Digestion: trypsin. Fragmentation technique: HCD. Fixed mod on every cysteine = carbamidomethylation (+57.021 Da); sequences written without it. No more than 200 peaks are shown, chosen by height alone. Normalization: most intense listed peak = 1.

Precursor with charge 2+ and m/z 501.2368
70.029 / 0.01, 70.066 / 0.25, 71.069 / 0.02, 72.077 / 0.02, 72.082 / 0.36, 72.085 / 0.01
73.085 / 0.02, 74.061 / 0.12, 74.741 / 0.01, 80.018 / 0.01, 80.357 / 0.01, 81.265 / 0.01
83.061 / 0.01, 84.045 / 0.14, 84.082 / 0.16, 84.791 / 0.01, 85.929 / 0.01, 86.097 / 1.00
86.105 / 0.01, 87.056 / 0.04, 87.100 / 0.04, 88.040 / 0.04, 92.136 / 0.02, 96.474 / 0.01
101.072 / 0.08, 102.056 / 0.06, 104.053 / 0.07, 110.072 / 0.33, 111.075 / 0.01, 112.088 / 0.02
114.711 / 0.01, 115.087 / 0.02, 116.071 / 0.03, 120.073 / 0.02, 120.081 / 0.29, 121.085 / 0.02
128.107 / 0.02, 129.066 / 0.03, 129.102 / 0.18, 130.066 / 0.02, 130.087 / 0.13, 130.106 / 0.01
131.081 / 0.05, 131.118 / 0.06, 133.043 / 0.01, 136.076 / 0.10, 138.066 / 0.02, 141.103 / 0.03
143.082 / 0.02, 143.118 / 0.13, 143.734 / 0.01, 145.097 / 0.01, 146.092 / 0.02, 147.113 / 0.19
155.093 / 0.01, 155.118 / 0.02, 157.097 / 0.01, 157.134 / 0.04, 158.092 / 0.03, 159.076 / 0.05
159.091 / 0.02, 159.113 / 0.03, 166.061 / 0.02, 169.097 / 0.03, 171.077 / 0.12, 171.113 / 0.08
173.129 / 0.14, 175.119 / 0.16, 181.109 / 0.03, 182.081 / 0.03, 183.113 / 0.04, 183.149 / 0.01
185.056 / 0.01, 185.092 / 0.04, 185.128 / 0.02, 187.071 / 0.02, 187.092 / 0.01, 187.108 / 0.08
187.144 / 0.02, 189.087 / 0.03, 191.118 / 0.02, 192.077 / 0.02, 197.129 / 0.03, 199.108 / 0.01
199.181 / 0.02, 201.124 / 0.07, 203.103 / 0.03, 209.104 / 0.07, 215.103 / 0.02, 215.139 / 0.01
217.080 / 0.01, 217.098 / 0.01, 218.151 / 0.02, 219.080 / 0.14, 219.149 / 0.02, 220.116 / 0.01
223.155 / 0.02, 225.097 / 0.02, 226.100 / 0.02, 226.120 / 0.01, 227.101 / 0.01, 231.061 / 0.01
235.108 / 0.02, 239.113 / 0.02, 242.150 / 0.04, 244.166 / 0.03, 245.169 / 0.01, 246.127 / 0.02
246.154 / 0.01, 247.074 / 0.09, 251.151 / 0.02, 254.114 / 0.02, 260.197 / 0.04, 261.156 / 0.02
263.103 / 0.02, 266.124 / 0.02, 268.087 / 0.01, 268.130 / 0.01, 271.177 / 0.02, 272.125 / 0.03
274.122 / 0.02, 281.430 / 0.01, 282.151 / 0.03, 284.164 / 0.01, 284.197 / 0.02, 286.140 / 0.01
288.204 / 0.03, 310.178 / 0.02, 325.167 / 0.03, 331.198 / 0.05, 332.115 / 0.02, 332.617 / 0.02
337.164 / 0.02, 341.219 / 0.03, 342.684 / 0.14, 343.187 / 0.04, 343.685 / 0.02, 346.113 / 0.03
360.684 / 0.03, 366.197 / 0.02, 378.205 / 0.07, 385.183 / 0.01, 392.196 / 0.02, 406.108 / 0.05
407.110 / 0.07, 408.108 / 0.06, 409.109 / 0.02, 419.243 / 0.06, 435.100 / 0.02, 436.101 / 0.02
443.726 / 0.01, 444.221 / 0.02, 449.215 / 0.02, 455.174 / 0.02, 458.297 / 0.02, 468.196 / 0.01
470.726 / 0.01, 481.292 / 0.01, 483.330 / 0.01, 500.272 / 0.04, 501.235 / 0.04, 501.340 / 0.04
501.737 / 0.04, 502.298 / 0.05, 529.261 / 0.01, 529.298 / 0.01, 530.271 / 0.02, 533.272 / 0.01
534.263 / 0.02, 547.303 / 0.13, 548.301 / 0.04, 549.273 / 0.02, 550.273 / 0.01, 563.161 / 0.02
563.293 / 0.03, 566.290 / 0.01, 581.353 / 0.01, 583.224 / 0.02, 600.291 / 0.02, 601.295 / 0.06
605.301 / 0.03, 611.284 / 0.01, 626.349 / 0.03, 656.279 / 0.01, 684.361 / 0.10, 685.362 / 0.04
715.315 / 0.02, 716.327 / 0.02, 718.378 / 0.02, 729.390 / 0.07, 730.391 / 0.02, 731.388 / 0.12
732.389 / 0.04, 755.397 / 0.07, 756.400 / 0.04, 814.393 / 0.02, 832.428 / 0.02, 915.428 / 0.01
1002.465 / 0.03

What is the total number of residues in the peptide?
8 residues.

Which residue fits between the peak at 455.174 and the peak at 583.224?
Taking the difference yields 128.050, in agreement with glutamine (Q), residue mass 128.059.

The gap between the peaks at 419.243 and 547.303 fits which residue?
The two peaks differ by 128.060; this matches glutamine (Q), residue mass 128.059.

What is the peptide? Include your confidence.
DMAHQMLR
Estimated confidence: 0.99
Other possibilities: none in contention

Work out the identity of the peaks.
imm Q-NH3 (84.045), imm L/I (86.097), imm L/I iso1 (87.100), a1+ (88.040), imm Q (101.072), imm M (104.053), imm H (110.072), imm H iso1 (111.075), imm R-NH3 (112.088), y1-NH3+ (158.092), y1+ (175.119), a2+ (219.080), b2+ (247.074), y2-NH3+ (271.177), y2+ (288.204), internal AHQ (337.164), y5++ (342.684), y5++ iso1 (343.187), y5++ iso2 (343.685), y6++ (378.205), y3+ (419.243), y7++ (443.726), b4+ (455.174), precursor++ (501.235), precursor++ iso1 (501.737), y4-NH3+ (530.271), y4+ (547.303), b5+ (583.224), y5+ (684.361), y5+ iso1 (685.362), y6+ (755.397), y6+ iso1 (756.400)

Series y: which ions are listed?
y1, y2, y3, y4, y5, y6 and y7.